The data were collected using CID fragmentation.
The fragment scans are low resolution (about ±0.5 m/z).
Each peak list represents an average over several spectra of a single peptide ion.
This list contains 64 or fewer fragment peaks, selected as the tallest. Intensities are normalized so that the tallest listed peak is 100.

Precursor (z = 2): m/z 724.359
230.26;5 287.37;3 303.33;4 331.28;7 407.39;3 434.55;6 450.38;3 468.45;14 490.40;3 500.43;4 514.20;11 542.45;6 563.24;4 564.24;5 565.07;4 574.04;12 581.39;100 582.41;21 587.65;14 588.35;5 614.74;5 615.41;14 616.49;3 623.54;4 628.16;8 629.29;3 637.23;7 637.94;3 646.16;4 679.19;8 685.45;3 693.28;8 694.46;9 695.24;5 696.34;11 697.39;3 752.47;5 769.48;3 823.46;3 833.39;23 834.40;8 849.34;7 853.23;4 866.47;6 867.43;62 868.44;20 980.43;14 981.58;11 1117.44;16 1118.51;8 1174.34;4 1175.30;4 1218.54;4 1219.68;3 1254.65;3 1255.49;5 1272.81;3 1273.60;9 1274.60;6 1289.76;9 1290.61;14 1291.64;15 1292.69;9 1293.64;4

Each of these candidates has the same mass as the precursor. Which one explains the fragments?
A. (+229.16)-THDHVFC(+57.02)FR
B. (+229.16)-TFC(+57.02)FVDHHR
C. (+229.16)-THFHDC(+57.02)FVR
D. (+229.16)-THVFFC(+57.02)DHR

C = (+229.16)-THFHDC(+57.02)FVR.

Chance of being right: 99%
Annotated peaks: 581.39 -> y4 | 867.43 -> b5 | 833.39 -> y6 | 582.41 -> y4 13C | 868.44 -> b5 13C | 1117.44 -> y8 | 468.45 -> b2 | 615.41 -> b3 | 980.43 -> y7 | 514.20 -> b6(2+) | 696.34 -> y5 | 981.58 -> y7 13C | 1273.60 -> b8 | 1118.51 -> y8 13C | 834.40 -> y6 13C | 331.28 -> b1 | 849.34 -> b5-18 | 1274.60 -> b8 13C | 564.24 -> y4-17 | 752.47 -> b4 | 303.33 -> a1 | 450.38 -> b2-18 | 697.39 -> y5 13C | 616.49 -> b3 13C